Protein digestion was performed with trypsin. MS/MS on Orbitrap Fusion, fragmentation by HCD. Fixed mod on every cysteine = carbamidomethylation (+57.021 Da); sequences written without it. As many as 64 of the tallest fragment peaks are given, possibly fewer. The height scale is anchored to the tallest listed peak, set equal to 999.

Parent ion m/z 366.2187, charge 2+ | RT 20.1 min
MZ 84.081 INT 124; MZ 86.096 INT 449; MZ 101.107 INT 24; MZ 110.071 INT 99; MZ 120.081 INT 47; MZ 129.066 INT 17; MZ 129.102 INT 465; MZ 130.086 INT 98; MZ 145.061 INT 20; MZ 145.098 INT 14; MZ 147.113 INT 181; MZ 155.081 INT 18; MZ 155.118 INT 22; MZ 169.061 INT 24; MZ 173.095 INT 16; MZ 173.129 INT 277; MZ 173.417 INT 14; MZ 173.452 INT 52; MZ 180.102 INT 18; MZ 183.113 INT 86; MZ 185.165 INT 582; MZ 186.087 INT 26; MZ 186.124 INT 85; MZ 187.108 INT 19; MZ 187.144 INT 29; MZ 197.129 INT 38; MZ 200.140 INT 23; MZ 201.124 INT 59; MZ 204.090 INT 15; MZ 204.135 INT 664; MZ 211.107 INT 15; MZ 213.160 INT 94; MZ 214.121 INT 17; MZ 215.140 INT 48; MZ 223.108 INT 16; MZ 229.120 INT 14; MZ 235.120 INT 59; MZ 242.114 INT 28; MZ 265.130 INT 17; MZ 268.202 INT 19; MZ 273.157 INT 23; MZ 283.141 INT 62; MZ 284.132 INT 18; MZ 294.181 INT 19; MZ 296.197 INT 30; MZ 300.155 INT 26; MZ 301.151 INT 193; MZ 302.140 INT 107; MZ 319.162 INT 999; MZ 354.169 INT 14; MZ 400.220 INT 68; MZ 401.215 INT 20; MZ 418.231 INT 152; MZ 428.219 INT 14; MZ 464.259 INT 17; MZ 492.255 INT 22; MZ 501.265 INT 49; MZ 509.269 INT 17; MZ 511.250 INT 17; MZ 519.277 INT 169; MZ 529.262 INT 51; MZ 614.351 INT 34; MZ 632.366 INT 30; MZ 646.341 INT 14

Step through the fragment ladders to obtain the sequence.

The precursor is at m/z 366.2187, its charge is 2+, and its neutral mass is 730.423 Da.

y-ion ladder, read starting at the C-terminus, from H2O plus a proton (19.018):
y1 147.113: +128.095 = K
y2 204.135: +57.022 = G
y3 319.162: +115.027 = D
y4 418.231: +99.069 = V
y5 519.277: +101.046 = T
y6 632.366: +113.089 = L/I
Interval from the last y ion to the full peptide (MH+): 99.06 = V

For the matched peptide, VLTVDGK, the calculated mass is 730.423 Da. The mass differences alone cannot distinguish L from I.

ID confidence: 99%
Fragment assignments:
mz,ion
84.081,Imm-K-NH3
86.096,Imm-L/I
101.107,Imm-K
129.102,y1-H2O
130.086,y1-NH3
147.113,y1
173.129,internal TV-CO
183.113,internal TV-H2O
185.165,a2
186.124,y2-H2O
187.108,y2-NH3
187.144,internal LT-CO
197.129,internal LT-H2O
201.124,internal TV
204.135,y2
213.160,b2
215.140,internal LT
296.197,b3-H2O
301.151,y3-H2O
319.162,y3
400.220,y4-H2O
418.231,y4
501.265,y5-H2O
519.277,y5
614.351,y6-H2O
632.366,y6